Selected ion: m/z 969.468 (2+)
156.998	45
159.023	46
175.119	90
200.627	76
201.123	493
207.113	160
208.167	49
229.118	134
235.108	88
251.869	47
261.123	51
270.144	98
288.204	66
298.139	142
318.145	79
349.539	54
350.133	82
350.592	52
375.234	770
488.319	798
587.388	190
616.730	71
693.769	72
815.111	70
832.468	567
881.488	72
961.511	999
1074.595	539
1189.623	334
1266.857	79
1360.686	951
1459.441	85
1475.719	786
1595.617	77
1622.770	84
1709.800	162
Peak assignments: 175.12 y1, 288.20 y2, 375.23 y3, 488.32 y4, 587.39 y5, 832.47 y7, 961.51 y8, 1074.60 y9, 1189.62 y10, 1360.69 y12, 1475.72 y13, 1622.77 y14, 1709.80 y15, 229.12 b2, 298.14 b3-H2O, 201.12 a2, 207.11 int SF-CO, 235.11 int SF, 350.13 int SFD
Sequence: EVSFDGNDLENMVLSLR (0.99)
Modifications: none | Backbone bonds with an ion: 13 of 16 | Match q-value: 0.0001 | From protein: HECT domain E3 ubiquitin protein ligase 4 (Hectd4, E9Q2E4) | Residues: 1431-1447 | Residues the ladder does not order: E1-V2, G6-N7, N11-M12

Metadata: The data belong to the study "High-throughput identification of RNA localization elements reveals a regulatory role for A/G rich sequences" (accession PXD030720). The sample material stems from Mus musculus. The study identifies RNA sequence elements in mouse 3′ UTRs that direct transcripts to neurites, using a massively parallel reporter assay in neuronal cell lines. Proteins binding the identified localization elements were found by pull-down with desthiobiotinylated RNA probes from lysates of differentiated CAD or N2a cells, followed by LC-MS/MS. Sample details: material: RNA pull-down eluate from differentiated neuronal cell lysate; extract: desthiobiotinylated RNA affinity purification. Enzymatic digestion was performed using trypsin. The data come from Q Exactive HF. The peak lists were processed by MaxQuant, which moves fragments of known charge to their 1+ m/z.